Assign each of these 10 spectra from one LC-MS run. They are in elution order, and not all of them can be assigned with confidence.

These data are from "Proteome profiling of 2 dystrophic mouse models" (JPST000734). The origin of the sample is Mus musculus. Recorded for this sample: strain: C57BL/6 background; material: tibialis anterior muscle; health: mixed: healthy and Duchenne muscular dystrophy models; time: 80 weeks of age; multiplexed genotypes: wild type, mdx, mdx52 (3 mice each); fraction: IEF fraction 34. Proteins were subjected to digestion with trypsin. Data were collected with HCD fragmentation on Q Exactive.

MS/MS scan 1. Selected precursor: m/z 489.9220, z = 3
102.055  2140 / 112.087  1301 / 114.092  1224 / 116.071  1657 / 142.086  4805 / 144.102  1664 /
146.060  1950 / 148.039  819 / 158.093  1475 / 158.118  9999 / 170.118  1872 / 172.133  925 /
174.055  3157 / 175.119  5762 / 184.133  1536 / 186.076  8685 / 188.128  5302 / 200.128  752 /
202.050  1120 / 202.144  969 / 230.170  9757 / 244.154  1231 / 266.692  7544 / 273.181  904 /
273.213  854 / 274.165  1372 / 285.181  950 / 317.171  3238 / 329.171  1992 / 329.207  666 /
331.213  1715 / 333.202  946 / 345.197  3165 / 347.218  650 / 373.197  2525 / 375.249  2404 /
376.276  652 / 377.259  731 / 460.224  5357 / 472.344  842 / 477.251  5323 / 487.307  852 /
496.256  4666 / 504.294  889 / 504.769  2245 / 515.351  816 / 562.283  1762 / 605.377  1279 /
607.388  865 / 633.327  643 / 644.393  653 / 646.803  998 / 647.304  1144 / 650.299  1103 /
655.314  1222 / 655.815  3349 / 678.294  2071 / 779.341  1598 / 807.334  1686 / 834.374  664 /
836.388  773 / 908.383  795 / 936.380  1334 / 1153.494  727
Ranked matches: {"(tmt)-DDW(diox)EEK(tmt)R": 0.90}
Share of listed intensity explained: 40%
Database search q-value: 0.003
Neutral mass: 1466.744 Da
Interpreted peaks: 102.055 is E immonium, 112.087 is R-NH3 immonium, 158.093 is y1-NH3+, 175.119 is y1+, 230.170 is cleaved tag, 266.692 is y2++, 331.213 is y3++, 345.197 is b1+, 460.224 is b2+, 496.256 is y5-NH3++, 504.769 is y5++, 515.351 is y2-NH3+, 562.283 is y6++, 644.393 is y3-NH3+, 650.299 is a3+, 678.294 is b3+, 779.341 is a4+, 807.334 is b4+, 908.383 is a5+, 936.380 is b5+

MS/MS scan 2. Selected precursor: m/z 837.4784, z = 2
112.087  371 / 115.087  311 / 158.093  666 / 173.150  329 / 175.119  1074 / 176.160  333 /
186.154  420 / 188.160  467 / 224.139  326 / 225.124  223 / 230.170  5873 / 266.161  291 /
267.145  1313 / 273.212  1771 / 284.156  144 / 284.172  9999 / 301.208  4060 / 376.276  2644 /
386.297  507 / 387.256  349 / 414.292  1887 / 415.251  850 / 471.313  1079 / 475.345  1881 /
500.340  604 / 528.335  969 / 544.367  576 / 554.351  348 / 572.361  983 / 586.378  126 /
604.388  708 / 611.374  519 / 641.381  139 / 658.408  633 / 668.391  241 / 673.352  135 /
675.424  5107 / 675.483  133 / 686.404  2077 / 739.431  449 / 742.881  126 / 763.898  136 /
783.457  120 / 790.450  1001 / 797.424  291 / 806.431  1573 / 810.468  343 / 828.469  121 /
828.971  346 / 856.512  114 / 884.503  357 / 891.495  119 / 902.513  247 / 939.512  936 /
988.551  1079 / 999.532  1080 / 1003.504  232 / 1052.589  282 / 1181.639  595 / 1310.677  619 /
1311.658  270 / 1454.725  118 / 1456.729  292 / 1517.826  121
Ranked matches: {"(tmt)-ALGTNPTN(deam)AEVK(tmt)": 0.99}
Share of listed intensity explained: 57%
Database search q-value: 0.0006
Neutral mass: 1672.942 Da
Interpreted peaks: 230.170 is cleaved tag, 273.212 is a1+, 301.208 is b1+, 376.276 is y1+, 386.297 is a2+, 414.292 is b2+, 471.313 is b3+, 475.345 is y2+, 544.367 is a4+, 554.351 is b4-H2O+, 572.361 is b4+, 586.378 is y3-H2O+, 604.388 is y3+, 658.408 is a5+, 668.391 is b5-H2O+, 675.424 is y4+, 686.404 is b5+, 783.457 is b6+, 790.450 is y5+, 828.469 is precursor-H2O++, 828.971 is precursor-NH3++, 856.512 is a7+, 884.503 is b7+, 891.495 is y6+, 988.551 is y7+, 999.532 is b8+

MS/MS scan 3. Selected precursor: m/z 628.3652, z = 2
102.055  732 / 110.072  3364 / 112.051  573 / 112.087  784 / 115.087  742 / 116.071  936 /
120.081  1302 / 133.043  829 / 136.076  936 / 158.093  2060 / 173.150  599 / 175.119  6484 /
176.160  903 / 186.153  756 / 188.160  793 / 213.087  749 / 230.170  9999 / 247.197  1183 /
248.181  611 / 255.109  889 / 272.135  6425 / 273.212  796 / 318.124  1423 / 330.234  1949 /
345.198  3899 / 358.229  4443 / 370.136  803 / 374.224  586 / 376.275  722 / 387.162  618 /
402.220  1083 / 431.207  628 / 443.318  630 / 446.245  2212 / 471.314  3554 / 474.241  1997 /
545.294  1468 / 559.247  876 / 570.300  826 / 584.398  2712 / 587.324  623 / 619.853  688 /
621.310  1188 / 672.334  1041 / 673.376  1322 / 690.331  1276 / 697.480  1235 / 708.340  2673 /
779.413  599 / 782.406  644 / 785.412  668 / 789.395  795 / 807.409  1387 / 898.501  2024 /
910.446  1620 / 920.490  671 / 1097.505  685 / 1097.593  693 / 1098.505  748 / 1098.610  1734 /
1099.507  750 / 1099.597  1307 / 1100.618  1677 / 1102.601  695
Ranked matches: {"(tmt)-QLLLTADD(-h2o)R": 0.90}
Share of listed intensity explained: 48%
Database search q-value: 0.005
Neutral mass: 1254.716 Da
Interpreted peaks: 112.087 is R-NH3 immonium, 158.093 is y1-NH3+, 175.119 is y1+, 230.170 is cleaved tag, 255.109 is y2-NH3+, 272.135 is y2+, 330.234 is a1+, 358.229 is b1+, 370.136 is y3-NH3+, 387.162 is y3+, 443.318 is a2+, 471.314 is b2+, 559.247 is y5+, 584.398 is b3+, 619.853 is precursor-NH3++, 672.334 is y6+, 697.480 is b4+, 785.412 is y7+, 898.501 is y8+

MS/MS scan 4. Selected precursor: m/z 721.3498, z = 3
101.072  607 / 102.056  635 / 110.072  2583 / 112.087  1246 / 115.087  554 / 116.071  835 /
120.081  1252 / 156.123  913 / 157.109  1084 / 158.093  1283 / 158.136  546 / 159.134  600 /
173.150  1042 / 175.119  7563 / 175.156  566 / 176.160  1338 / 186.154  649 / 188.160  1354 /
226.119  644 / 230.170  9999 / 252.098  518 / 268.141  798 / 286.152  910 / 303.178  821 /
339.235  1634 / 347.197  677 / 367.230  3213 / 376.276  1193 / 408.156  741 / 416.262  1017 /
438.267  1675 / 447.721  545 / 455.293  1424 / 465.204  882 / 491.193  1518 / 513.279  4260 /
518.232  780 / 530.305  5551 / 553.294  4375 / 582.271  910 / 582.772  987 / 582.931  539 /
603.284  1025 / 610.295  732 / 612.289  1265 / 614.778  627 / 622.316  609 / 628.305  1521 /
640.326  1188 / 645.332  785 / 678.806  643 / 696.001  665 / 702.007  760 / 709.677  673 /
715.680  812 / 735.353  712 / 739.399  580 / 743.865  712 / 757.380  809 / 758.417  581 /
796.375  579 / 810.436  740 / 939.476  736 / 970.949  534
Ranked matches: {"(tmt)-HADSVAELGEQIDNLQR, carrying a calcium ion in place of two protons (+37.947 Da) at an undetermined site": 0.90}
Neutral mass: 2161.028 Da
Interpreted peaks: 101.072 is Q immonium, 102.056 is E immonium, 110.072 is H immonium, 112.087 is R-NH3 immonium, 157.109 is y1-H2O+, 158.093 is y1-NH3+, 175.119 is y1+, 230.170 is cleaved tag, 286.152 is y2-NH3+, 303.178 is y2+, 339.235 is a1+, 367.230 is b1+, 416.262 is y3+, 438.267 is b2+, 513.279 is y4-NH3+, 518.232 is y8-H2O++, 530.305 is y4+, 553.294 is b3+, 603.284 is y10-H2O++, 612.289 is y10++, 622.316 is b4-H2O+, 628.305 is y5-NH3+, 640.326 is b4+, 645.332 is y5+, 715.680 is precursor-NH3+++, 739.399 is b5+, 758.417 is y6+, 796.375 is y14-H2O++, 810.436 is b6+, 939.476 is b7+

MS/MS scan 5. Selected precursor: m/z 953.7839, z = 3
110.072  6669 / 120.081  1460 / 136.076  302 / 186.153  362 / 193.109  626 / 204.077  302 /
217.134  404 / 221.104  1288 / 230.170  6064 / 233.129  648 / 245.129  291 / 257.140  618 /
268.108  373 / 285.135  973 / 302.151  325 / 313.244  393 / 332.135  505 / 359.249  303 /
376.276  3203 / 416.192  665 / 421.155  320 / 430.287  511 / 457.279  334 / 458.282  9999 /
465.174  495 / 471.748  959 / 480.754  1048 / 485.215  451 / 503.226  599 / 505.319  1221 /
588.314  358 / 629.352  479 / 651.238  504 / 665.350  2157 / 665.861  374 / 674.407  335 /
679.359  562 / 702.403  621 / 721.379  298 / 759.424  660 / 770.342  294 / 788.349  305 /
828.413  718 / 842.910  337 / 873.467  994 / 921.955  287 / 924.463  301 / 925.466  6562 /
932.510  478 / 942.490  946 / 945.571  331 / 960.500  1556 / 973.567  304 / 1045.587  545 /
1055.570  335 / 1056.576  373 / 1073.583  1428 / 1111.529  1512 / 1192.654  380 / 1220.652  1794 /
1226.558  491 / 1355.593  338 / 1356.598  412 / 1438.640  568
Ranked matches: {"(tmt)-K(succ)PFGNSLFHM(ox)EDGEPYC(cam)EK(tmt)": 0.90}
Share of listed intensity explained: 86%
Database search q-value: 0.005
Neutral mass: 2858.330 Da
Interpreted peaks: 110.072 is H immonium, 120.081 is F immonium, 136.076 is Y immonium, 217.134 is internal-PF-CO, 230.170 is cleaved tag, 245.129 is internal-PF, 257.140 is internal-FH-CO, 285.135 is internal-FH, 302.151 is internal-PFG, 359.249 is y1-NH3+, 376.276 is y1+, 416.192 is internal-PFGN, 421.155 is internal-PYC(cam), 430.287 is a1+, 458.282 is b1+, 471.748 is b6-H2O++, 480.754 is b6++, 503.226 is internal-PFGNS, 505.319 is y2+, 665.350 is y3+, 674.407 is a3+, 679.359 is b9++, 702.403 is b3+, 759.424 is b4+, 828.413 is y4+, 873.467 is b5+, 925.466 is y5+, 932.510 is a6+, 942.490 is b6-H2O+, 960.500 is b6+, 1045.587 is a7+, 1055.570 is b7-H2O+, 1056.576 is b7-H2O+ isotope, 1073.583 is b7+, 1111.529 is y7+, 1192.654 is a8+, 1220.652 is b8+, 1226.558 is y8+, 1355.593 is y9+, 1356.598 is y9+ isotope, 1438.640 is y10-CH4SO+

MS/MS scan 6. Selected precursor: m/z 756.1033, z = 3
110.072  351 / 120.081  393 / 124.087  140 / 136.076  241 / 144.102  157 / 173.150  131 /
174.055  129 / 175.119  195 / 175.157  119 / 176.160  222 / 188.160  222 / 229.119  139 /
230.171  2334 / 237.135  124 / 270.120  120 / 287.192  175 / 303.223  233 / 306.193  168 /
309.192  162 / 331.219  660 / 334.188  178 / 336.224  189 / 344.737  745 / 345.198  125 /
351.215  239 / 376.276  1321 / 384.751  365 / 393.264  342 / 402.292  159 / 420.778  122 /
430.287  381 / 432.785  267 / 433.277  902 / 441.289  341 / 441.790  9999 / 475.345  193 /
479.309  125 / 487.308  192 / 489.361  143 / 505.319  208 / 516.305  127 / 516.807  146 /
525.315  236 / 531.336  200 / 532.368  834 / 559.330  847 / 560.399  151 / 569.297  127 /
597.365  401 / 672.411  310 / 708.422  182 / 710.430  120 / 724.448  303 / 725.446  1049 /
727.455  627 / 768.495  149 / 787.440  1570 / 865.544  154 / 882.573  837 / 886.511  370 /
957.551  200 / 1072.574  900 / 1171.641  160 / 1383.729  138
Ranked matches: {"(tmt)-TVELDVADVPDPPRGVK(tmt) at M+1": 0.99}
Share of listed intensity explained: 76%
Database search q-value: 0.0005
Neutral mass: 2265.288 Da (M+1 peak)
Interpreted peaks: 229.119 is internal-VE, 230.171 is cleaved tag, 303.223 is a1+, 331.219 is b1+, 336.224 is y4-NH3++, 344.737 is y4++, 351.215 is internal-PPR, 376.276 is y1+, 384.751 is y5-NH3++, 393.264 is y5++, 402.292 is a2+, 430.287 is b2+, 433.277 is y6-NH3++, 441.790 is y6++, 475.345 is y2+, 531.336 is a3+, 532.368 is y3+, 559.330 is b3+, 597.365 is y9++, 672.411 is b4+, 768.495 is y5-NH3+, 787.440 is b5+, 865.544 is y6-NH3+, 882.573 is y6+, 886.511 is b6+, 957.551 is b7+, 1072.574 is b8+, 1171.641 is b9+, 1383.729 is b11+

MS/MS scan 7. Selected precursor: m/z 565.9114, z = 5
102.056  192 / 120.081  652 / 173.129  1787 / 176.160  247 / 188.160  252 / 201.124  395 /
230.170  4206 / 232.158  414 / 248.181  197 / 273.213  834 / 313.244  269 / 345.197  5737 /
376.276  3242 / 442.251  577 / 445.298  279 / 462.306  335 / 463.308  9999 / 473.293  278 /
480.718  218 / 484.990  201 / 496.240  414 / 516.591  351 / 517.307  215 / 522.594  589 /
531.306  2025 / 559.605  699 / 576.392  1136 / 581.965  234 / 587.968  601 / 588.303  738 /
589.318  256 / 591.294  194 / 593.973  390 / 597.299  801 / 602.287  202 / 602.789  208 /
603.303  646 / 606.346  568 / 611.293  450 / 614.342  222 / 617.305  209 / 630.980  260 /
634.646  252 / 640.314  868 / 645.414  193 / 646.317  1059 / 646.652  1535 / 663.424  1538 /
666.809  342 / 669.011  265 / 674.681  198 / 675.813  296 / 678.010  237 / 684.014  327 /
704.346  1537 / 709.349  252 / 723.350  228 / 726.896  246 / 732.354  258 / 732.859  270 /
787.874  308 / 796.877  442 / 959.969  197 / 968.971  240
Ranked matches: {"(tmt)-DPFDK(tmt)PSQPGELEILSISK(tmt) with a calcium ion in place of two protons (+37.947 Da) (unlocalised)": 0.90}
Neutral mass: 2824.521 Da
Interpreted peaks: 102.056 is E immonium, 120.081 is F immonium, 173.129 is internal-LS-CO, 201.124 is internal-LS, 230.170 is cleaved tag, 232.158 is y2++, 345.197 is b1+, 376.276 is y1+, 442.251 is b2+, 445.298 is y6++, 463.308 is y2+, 473.293 is internal-DK(tmt), 531.306 is b5++, 576.392 is y3+, 589.318 is b3+, 614.342 is b7-H2O++, 645.414 is y4-H2O+, 663.424 is y4+, 704.346 is b4+, 726.896 is y11++, 959.969 is b13-H2O++, 968.971 is b13++

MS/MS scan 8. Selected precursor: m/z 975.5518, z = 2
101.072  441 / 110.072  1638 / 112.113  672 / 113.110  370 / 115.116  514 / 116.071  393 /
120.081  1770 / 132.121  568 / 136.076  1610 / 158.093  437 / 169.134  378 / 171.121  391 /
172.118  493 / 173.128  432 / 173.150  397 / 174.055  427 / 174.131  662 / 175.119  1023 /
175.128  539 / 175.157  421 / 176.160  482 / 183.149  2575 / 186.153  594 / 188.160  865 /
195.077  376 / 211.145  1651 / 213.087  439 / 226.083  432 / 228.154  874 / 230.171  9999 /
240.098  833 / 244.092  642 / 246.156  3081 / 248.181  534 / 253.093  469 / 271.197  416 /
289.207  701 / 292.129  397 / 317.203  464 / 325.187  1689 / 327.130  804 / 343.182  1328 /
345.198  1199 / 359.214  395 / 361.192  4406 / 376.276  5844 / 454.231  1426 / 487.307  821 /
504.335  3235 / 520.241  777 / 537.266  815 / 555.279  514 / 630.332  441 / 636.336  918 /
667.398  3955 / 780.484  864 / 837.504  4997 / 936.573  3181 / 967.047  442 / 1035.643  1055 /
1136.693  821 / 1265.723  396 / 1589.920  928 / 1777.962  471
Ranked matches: none found
Neutral mass: 1949.089 Da

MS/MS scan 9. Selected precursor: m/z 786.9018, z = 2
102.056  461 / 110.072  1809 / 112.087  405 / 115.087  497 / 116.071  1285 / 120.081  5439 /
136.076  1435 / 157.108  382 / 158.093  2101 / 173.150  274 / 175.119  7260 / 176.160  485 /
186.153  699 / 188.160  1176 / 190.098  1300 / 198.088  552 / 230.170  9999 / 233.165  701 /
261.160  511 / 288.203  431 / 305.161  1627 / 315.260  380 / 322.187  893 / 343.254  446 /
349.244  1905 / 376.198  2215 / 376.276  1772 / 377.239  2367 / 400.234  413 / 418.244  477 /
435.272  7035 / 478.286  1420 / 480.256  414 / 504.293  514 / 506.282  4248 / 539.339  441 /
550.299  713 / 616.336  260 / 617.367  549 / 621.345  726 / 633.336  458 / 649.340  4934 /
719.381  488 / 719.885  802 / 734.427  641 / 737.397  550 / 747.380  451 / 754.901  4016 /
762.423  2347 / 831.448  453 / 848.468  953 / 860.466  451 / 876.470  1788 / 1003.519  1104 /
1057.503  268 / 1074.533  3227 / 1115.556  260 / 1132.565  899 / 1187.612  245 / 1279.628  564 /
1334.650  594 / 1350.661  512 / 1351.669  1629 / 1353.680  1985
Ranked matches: {"(tmt)-FEE(me)LNM(ox)DLFR": 0.90}
Share of listed intensity explained: 73%
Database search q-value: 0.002
Neutral mass: 1571.789 Da
Interpreted peaks: 102.056 is E immonium, 112.087 is R-NH3 immonium, 120.081 is F immonium, 157.108 is y1-H2O+, 158.093 is y1-NH3+, 175.119 is y1+, 230.170 is cleaved tag, 233.165 is internal-LF-CO, 261.160 is internal-LF, 305.161 is y2-NH3+, 322.187 is y2+, 349.244 is a1+, 377.239 is b1+, 418.244 is y3-NH3+, 435.272 is y3+, 478.286 is a2+, 506.282 is b2+, 550.299 is y4+, 621.345 is a3+, 633.336 is y5-CH4SO+, 649.340 is b3+, 734.427 is a4+, 747.380 is y6-CH4SO+, 754.901 is precursor-CH4SO++, 762.423 is b4+, 848.468 is a5+, 860.466 is y7-CH4SO+, 876.470 is b5+, 1003.519 is y8-CH4SO+, 1074.533 is b7-CH4SO+, 1132.565 is y9-CH4SO+, 1187.612 is b8-CH4SO+

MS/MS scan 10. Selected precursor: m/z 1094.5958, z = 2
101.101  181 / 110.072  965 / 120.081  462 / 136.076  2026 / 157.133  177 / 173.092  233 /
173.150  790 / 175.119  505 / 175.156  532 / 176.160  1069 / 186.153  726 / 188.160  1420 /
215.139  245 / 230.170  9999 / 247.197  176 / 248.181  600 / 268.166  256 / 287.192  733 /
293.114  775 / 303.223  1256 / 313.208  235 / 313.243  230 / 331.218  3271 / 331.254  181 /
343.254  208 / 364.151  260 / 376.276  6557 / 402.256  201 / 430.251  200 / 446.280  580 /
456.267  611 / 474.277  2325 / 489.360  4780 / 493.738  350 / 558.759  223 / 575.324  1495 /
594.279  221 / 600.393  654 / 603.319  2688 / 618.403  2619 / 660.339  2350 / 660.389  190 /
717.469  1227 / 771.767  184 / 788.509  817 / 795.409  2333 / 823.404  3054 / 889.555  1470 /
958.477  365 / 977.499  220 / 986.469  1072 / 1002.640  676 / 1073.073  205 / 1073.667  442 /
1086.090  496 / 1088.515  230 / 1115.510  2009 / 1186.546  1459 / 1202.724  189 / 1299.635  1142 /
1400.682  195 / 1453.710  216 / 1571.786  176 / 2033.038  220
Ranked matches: {"(tmt)-TE(me)EGYYEAITAVELK(tmt)": 0.90}
Share of listed intensity explained: 83%
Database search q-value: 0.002
Neutral mass: 2187.177 Da
Interpreted peaks: 136.076 is Y immonium, 173.092 is internal-TA, 215.139 is internal-IT, 230.170 is cleaved tag, 293.114 is internal-YE, 303.223 is a1+, 331.218 is b1+, 364.151 is internal-YEA, 376.276 is y1+, 446.280 is a2+, 456.267 is b2-H2O+, 474.277 is b2+, 489.360 is y2+, 575.324 is a3+, 600.393 is y3-H2O+, 603.319 is b3+, 618.403 is y3+, 660.339 is b4+, 717.469 is y4+, 788.509 is y5+, 795.409 is a5+, 823.404 is b5+, 889.555 is y6+, 958.477 is a6+, 986.469 is b6+, 1002.640 is y7+, 1086.090 is precursor-NH3++, 1115.510 is b7+, 1186.546 is b8+, 1202.724 is y9+, 1299.635 is b9+, 1400.682 is b10+, 1453.710 is b11-H2O+